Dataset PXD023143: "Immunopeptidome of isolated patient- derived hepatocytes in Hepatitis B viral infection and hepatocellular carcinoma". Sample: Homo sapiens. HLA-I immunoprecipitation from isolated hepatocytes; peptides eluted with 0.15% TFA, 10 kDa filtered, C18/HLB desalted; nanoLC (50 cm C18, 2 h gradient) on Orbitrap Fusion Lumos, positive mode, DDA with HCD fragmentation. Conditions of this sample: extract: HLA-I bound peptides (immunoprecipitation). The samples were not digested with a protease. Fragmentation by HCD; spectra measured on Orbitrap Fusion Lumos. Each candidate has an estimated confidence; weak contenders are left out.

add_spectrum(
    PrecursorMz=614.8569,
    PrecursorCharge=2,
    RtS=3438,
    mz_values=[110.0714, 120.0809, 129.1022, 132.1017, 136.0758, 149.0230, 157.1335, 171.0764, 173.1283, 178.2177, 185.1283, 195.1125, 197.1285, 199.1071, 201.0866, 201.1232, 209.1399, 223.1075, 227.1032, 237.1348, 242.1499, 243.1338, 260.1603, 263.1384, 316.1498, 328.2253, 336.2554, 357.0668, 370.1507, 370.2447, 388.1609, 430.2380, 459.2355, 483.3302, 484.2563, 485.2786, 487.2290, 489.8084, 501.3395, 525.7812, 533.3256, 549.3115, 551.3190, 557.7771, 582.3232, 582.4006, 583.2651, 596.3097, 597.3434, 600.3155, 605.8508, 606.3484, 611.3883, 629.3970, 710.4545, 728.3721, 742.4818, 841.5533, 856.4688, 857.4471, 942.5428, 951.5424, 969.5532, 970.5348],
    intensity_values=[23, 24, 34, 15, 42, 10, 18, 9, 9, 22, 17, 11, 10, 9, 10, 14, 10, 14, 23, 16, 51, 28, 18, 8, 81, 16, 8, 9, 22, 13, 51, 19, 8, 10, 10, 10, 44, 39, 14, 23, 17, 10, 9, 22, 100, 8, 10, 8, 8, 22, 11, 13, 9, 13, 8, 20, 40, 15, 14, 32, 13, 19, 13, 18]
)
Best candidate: YSHVIQKLQL
Assignment confidence: almost certain
Molecular formula: C57H93N15O15 | Precursor mass error: +1.4 ppm | Explained intensity: 50% | Cleavages seen: 9 of 9 | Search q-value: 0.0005 | Protein: L-serine dehydratase/L-threonine deaminase (SDS, P20132) | Organism: Homo sapiens | Residues the ladder does not order: none
Interpreted peaks:
110.0714 imm H
132.1017 y1
136.0758 imm Y
209.1399 int HV-CO
223.1075 a2
237.1348 int HV
242.1499 y2-H2O
243.1338 y2-NH3
260.1603 y2
370.1507 b3-H2O
370.2447 int IQK
388.1609 b3
459.2355 a4
483.3302 y4-H2O
485.2786 b8^2
487.2290 b4
489.8084 y8^2
501.3395 y4
533.3256 y9^2
549.3115 b9^2
600.3155 b5
605.8508 p-H2O^2
606.3484 p-NH3^2
629.3970 y5
728.3721 b6
742.4818 y6
841.5533 y7
856.4688 b7
951.5424 b8-H2O
969.5532 b8